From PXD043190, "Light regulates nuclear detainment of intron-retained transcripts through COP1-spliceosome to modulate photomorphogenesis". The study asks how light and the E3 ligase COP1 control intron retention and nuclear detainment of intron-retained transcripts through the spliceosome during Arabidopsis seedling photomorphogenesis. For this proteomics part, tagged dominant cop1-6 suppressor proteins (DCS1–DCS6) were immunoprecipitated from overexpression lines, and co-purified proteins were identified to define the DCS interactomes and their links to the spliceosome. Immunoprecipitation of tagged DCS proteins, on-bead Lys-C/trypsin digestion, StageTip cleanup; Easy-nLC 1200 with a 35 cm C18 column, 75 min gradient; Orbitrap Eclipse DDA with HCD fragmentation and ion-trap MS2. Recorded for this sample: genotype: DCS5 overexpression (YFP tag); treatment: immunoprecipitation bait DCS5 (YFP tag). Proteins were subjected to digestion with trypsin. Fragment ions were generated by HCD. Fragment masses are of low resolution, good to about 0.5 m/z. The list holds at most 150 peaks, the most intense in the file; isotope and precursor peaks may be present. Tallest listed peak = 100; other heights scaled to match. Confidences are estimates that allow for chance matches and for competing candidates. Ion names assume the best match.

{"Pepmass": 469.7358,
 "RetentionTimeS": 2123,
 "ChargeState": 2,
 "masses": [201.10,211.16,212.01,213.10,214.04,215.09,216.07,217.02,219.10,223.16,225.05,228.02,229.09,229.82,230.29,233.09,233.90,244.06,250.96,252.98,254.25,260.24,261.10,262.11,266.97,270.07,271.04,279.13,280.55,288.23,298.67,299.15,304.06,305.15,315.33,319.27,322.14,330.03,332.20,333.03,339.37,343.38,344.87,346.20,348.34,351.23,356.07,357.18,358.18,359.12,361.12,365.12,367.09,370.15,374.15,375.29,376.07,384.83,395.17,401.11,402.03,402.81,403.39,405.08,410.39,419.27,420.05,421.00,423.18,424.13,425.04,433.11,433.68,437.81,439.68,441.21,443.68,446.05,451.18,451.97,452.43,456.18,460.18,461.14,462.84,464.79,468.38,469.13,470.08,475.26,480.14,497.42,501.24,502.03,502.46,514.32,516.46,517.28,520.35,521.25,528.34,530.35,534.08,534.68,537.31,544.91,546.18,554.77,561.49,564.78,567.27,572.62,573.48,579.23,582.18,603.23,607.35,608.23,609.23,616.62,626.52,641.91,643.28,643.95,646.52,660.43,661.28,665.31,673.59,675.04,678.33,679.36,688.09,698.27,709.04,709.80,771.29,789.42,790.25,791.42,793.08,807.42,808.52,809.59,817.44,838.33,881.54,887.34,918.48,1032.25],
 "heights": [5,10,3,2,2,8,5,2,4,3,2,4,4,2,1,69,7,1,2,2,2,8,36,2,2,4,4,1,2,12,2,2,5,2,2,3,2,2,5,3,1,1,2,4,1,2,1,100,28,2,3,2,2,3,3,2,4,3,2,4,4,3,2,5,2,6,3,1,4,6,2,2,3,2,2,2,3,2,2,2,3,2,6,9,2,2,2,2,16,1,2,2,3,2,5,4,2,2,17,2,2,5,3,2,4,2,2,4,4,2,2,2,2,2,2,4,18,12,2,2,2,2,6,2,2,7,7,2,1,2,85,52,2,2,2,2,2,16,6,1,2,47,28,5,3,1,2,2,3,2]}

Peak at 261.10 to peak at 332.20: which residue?
The spacing comes out at 71.10. That corresponds to alanine (A), residue mass 71.04.

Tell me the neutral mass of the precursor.
937.457 Da, the result of (m/z minus 1.00728) times 2.

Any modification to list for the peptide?
No, nothing to report.

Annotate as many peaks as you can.
357.18 y3
678.33 y6
233.09 a2
807.42 y7
261.10 b2
808.52 y7 M+1
358.18 y3 M+1
607.35 y5
520.35 y4
789.42 y7-H2O
260.24 y2
790.25 y7-H2O M+1
332.20 b3
401.11 b4-H2O
582.18 b5
521.25 y4 M+1

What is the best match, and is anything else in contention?
MEASYPIK [0.99]

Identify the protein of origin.
KDEL-tailed cysteine endopeptidase CEP2 (CEP2, Q9STL4), residues 337 to 344 (not unique: other genes encoding it, 7).